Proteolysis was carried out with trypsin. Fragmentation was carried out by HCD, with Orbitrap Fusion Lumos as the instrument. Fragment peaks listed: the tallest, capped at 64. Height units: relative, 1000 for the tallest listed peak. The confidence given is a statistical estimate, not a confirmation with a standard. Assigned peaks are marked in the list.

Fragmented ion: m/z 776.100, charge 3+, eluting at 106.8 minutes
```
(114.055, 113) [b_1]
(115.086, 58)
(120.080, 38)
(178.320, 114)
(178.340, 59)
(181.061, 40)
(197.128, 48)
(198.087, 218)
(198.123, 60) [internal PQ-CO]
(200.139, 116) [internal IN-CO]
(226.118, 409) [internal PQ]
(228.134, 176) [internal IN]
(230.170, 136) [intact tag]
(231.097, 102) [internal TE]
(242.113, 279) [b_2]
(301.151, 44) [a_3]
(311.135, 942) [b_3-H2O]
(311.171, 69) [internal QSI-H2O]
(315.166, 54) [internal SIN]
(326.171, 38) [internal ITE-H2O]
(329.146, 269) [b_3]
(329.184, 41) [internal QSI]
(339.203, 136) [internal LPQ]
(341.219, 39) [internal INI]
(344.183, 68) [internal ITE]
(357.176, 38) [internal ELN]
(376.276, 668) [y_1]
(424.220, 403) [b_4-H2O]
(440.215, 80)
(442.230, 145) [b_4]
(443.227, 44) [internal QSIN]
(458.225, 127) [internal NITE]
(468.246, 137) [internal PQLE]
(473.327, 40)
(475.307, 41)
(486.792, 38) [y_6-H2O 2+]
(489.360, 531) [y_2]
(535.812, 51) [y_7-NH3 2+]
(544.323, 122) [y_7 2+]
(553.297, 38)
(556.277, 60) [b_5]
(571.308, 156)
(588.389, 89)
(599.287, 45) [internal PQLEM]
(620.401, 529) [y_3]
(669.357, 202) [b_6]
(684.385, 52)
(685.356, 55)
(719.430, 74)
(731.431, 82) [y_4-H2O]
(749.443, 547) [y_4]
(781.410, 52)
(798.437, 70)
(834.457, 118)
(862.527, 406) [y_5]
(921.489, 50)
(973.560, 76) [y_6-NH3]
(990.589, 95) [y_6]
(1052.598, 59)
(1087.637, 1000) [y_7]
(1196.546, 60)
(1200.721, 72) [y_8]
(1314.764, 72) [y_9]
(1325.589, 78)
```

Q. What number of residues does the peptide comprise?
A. Residues: 18.

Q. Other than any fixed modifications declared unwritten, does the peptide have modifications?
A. Yes, this peptide has acetylation on the N-terminus and a TMT 6/10/11-plex tag on K18.

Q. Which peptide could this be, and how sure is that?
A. (ac)-AQSINITELNLPQLEMLK(tmt)
Confidence: firm, 99%

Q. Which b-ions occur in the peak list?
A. b1, b2, b3, b4, b5 and b6.

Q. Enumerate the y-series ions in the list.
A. y1, y2, y3, y4, y5, y6, y7, y8 and y9.

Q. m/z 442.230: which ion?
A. That's b_4 at m/z 442.230, in other words the first 4 residues (AQSI), charge 1+.